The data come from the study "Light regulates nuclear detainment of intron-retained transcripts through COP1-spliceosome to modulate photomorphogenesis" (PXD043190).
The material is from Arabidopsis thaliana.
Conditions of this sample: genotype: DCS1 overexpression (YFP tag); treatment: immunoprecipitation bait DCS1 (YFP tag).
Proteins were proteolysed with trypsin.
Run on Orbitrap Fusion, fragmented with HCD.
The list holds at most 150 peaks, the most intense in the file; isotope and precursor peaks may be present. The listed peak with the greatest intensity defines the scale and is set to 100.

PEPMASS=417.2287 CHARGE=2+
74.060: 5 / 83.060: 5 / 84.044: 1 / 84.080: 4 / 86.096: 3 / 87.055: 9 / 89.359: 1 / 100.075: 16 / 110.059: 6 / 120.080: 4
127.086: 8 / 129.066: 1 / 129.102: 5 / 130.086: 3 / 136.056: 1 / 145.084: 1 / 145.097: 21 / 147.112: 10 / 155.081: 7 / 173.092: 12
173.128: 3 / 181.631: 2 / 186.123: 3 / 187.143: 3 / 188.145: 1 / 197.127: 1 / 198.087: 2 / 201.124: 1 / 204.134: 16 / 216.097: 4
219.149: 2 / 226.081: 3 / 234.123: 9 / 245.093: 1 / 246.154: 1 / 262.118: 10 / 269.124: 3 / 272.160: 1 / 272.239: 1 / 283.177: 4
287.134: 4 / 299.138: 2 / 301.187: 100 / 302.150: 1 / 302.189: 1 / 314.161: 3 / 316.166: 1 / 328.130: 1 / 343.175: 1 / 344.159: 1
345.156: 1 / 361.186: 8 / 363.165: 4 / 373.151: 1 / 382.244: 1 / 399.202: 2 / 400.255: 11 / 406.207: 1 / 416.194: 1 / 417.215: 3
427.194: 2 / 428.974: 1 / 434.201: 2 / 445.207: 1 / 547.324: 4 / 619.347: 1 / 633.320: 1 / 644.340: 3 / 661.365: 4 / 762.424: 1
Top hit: ATNFVPGK
Estimated probability: 99%
PTMs: none
Chemical formula: C38H60N10O11
Calculated monoisotopic mass: 832.4443 Da
Precursor mass error: -1.7 ppm
Matched intensity: 76%
Cleavages seen: 6 of 7
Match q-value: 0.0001
Measured neutral mass: 832.443 Da
Order taken from the database: A1-T2
Fragment assignments:
  74.060 imm. T
  84.080 imm. K-NH3
  87.055 imm. N
  120.080 imm. F
  129.102 y1-H2O+
  130.086 y1-NH3+
  145.097 a2+
  147.112 y1+
  155.081 b2-H2O+
  173.092 b2+
  186.123 y2-H2O+
  197.127 int(VP)
  198.087 int(TN-H2O)
  204.134 y2+
  216.097 int(TN)
  234.123 int(NF-CO)
  262.118 int(NF)
  269.124 b3-H2O+
  283.177 y3-H2O+
  287.134 b3+
  301.187 y3+
  302.189 y3+ isotope
  345.156 int(TNF-H2O)
  361.186 int(NFV)
  363.165 int(TNF)
  382.244 y4-H2O+
  400.255 y4+
  406.207 a4+
  434.201 b4+
  547.324 y5+
  644.340 y6-NH3+
  661.365 y6+